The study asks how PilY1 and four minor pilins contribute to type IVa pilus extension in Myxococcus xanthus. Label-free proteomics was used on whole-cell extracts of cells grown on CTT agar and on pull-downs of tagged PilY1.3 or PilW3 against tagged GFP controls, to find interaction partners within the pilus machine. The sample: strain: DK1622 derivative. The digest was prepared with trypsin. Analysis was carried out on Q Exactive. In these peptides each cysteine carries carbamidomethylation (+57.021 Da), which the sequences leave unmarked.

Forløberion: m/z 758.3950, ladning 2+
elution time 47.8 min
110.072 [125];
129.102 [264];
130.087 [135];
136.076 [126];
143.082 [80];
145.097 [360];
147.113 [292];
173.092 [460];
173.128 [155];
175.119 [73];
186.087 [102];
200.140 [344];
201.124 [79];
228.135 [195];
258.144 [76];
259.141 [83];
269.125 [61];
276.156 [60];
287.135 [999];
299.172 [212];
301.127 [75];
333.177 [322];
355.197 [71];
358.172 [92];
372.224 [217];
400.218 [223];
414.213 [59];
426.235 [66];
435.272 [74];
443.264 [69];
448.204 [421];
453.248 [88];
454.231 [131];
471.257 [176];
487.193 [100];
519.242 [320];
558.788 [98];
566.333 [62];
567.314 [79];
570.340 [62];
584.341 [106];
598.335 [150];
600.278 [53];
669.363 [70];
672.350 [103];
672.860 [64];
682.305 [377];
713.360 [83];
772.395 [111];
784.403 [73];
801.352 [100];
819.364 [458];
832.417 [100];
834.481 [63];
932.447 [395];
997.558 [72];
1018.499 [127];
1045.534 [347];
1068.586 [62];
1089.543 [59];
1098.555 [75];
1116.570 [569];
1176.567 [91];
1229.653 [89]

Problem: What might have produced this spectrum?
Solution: TANIALLHYADGEK (confidence 99%)

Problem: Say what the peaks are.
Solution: b3 at 287.135; y10 at 1116.570; b2 at 173.092; y7 at 819.364; y4 at 448.204; y8 at 932.447; y6 at 682.305; a2 at 145.097; y9 at 1045.534; int(NI-CO) at 200.140; y3 at 333.177; y5 at 519.242; y1 at 147.113; y1-H2O at 129.102; b4 at 400.218; a4 at 372.224; int(ANI) at 299.172; int(NI) at 228.135; b5 at 471.257; y1-NH3 at 130.087; b5-NH3 at 454.231; immonium Y at 136.076; immonium H at 110.072; b6 at 584.341; y12++ at 672.350; int(AN) at 186.087; int(HYAD) at 487.193; y7-H2O at 801.352; y10++ at 558.788; y11 at 1229.653; b5-H2O at 453.248; a3 at 259.141; b6-NH3 at 567.314; y2-H2O at 258.144; y10-H2O at 1098.555; int(HY) at 301.127; int(ALLH) at 435.272; a5 at 443.264; b8 at 834.481; b10 at 1068.586; b6-H2O at 566.333; b3-H2O at 269.125; y2 at 276.156; int(LHY) at 414.213

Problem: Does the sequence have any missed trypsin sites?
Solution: The peptide contains none.

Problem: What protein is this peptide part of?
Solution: Large ribosomal subunit protein uL2 (rplB, Q1D772), residues 89 to 102.